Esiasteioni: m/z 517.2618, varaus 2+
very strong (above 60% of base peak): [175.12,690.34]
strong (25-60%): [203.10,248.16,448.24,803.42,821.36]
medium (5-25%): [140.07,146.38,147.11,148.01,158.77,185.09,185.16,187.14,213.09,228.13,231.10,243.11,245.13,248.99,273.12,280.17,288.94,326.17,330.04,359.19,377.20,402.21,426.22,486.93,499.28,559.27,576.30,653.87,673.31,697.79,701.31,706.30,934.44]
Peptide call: ETLNQAETK
Chance of being right: 99%
Mods: none
Formula: C42H72N12O18
Monoisotopic mass: 1032.5088 Da
Error: +0.3 ppm
Explained intensity: 58%
Protein: Nucleoprotein TPR (TPR, P12270)
Taxon: Homo sapiens
Explained peaks: 147.11 y1, 203.10 a2, 213.09 b2-H2O, 228.13 int LN, 231.10 b2, 243.11 int NQ, 248.16 y2, 326.17 b3-H2O, 359.19 y3-H2O, 377.20 y3, 402.21 y7++, 448.24 y4, 559.27 y5-NH3, 576.30 y5, 673.31 y6-NH3, 690.34 y6, 803.42 y7

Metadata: Source species: Homo sapiens. The sample: strain: HCT116; material: cells; treatment: doxorubicin and biotin; dose: doxorubicin 1 µM; biotin 50 µM; time: 24 h; medium: McCoy's 5A with dialyzed FBS; extract: streptavidin enrichment of biotinylated proteins. Proteolysis was carried out with trypsin. What were the spectra measured on? Q Exactive. Note that fragments of known charge are reported as if singly charged.